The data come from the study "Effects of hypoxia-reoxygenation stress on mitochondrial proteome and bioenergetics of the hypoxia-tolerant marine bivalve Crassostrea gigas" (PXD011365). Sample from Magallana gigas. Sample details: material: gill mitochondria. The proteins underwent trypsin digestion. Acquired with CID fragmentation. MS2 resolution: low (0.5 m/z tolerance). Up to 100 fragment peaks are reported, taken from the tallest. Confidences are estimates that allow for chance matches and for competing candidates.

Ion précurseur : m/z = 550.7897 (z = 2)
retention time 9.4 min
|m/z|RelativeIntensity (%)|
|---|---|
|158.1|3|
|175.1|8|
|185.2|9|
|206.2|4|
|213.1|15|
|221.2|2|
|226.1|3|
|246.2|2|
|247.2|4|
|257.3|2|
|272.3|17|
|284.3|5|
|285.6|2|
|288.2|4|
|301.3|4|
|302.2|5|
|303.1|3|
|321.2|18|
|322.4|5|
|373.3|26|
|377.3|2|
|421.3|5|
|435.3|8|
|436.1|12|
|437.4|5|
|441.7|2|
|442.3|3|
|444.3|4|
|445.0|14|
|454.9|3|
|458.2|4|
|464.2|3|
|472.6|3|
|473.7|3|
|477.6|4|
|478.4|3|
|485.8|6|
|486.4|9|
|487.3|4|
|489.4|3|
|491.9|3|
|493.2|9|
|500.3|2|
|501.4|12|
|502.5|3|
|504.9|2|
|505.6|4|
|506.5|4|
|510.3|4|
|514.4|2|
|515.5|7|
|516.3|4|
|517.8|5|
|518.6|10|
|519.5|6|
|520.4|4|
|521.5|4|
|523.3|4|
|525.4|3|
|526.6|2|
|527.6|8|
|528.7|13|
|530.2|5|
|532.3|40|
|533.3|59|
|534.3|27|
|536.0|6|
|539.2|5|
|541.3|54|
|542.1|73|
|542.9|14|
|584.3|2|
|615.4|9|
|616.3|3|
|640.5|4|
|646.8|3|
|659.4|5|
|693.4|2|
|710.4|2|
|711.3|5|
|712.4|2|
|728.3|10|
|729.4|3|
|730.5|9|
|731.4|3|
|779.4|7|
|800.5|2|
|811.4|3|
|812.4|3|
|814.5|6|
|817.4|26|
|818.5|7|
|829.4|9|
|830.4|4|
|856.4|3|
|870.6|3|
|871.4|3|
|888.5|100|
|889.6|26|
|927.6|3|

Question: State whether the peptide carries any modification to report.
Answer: None to report.

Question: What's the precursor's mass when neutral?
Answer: 1099.565 Da, obtained as 2 × (m/z − 1.00728).

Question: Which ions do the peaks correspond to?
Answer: 175.1 is y1 | 272.3 is y2 | 373.3 is y3 | 444.3 is y4 | 501.4 is y5 | 615.4 is y6 | 730.5 is y7 | 817.4 is y8 | 888.5 is y9 | 445.0 is y9²⁺ | 213.1 is b2 | 284.3 is b3 | 486.4 is b5 | 728.3 is b8 | 829.4 is b9 | 710.4 is b8-H2O | 185.2 is a2 | 542.1 is precursor-H2O²⁺ | 487.3 is b5 isotope | 502.5 is y5 isotope | 616.3 is y6 isotope | 729.4 is b8 isotope | 731.4 is y7 isotope | 818.5 is y8 isotope | 830.4 is b9 isotope | 889.6 is y9 isotope

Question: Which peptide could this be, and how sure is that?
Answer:
1) VIASDNGATPR (almost certain, 99%)

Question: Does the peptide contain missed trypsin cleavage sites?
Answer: It has none.

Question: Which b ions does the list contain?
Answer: b2, b3, b5, b8 and b9.

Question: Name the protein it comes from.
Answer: Neural-cadherin (CGI_10008293, K1QYV9), residues 662 to 672 (not unique: other genes encoding it, 1).